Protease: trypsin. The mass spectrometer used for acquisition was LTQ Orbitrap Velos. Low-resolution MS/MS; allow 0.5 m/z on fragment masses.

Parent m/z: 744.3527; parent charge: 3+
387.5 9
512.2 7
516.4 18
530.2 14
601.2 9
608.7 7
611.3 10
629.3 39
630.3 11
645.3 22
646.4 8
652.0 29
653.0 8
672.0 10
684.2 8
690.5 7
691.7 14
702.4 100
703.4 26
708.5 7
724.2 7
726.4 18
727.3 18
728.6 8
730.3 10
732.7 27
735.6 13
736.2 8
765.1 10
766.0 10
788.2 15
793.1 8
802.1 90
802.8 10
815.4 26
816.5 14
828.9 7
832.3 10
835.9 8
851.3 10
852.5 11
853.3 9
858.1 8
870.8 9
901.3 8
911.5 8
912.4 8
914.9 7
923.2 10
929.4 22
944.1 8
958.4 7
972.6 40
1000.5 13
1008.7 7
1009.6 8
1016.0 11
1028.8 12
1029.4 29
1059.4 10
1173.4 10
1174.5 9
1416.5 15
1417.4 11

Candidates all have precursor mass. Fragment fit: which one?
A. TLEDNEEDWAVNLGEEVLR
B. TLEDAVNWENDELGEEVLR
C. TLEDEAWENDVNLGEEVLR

Candidate B, TLEDAVNWENDELGEEVLR. Matched b and y ions per candidate: 11 for A, 16 for B and 11 for C.

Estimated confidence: 0.99
Annotation: 512.2 (b5-H2O+) | 516.4 (y4+) | 530.2 (b5+ or y9++) | 611.3 (b6-H2O+) | 629.3 (b6+) | 630.3 (b6+ M+1) | 645.3 (y5+) | 646.4 (y5+ M+1) | 652.0 (y11++) | 702.4 (y6+) | 703.4 (y6+ M+1) | 802.1 (y13++) | 815.4 (y7+) | 816.5 (y7+ M+1) | 851.3 (y14++) | 911.5 (b8-H2O+) | 912.4 (b8-NH3+) | 929.4 (b8+) | 972.6 (b17++) | 1029.4 (b18++) | 1059.4 (y9+) | 1173.4 (y10+) | 1174.5 (y10+ M+1) | 1416.5 (b12+) | 1417.4 (b12+ M+1)